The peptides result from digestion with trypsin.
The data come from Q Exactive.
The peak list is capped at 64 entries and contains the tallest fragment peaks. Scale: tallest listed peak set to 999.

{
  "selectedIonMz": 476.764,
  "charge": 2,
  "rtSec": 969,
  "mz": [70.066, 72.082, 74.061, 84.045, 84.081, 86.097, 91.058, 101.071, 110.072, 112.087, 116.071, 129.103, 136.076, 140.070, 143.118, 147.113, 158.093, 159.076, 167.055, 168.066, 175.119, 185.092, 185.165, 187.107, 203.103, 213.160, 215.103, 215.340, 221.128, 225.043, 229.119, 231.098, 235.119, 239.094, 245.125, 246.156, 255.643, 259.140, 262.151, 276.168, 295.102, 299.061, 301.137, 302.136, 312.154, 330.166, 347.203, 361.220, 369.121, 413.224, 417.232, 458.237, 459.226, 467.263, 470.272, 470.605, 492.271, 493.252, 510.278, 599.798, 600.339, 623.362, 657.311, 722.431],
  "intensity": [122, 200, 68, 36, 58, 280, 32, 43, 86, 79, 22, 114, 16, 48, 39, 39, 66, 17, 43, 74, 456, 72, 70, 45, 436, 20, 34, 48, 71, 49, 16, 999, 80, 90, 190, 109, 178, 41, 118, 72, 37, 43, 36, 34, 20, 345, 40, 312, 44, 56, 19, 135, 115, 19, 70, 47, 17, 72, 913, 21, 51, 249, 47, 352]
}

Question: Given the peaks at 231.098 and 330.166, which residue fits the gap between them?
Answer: The interval measures 99.068 and matches valine (V), residue mass 99.068.

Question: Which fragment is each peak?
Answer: 175.12 = y1, 276.17 = y2, 413.22 = y3, 510.28 = y4, 255.64 = y4(2+), 623.36 = y5, 722.43 = y6, 231.10 = b2, 330.17 = b3, 158.09 = y1-NH3, 259.14 = y2-NH3, 492.27 = y4-H2O, 493.25 = y4-NH3, 417.23 = y7-H2O(2+), 312.15 = b3-H2O, 74.06 = a1, 203.10 = a2, 185.17 = internal VL-CO, 213.16 = internal VL, 229.12 = internal EV, 235.12 = internal PH, 70.07 = imm P, 72.08 = imm V, 84.05 = imm E-H2O, 86.10 = imm L/I, 110.07 = imm H, 112.09 = imm R-NH3

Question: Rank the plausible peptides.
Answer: TEVLPHTR
Confidence in the match: high, 99%

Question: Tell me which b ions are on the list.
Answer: b2 and b3.

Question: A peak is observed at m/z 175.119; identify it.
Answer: At m/z 175.119: y1, corresponding to the last residue (R), charge 1+.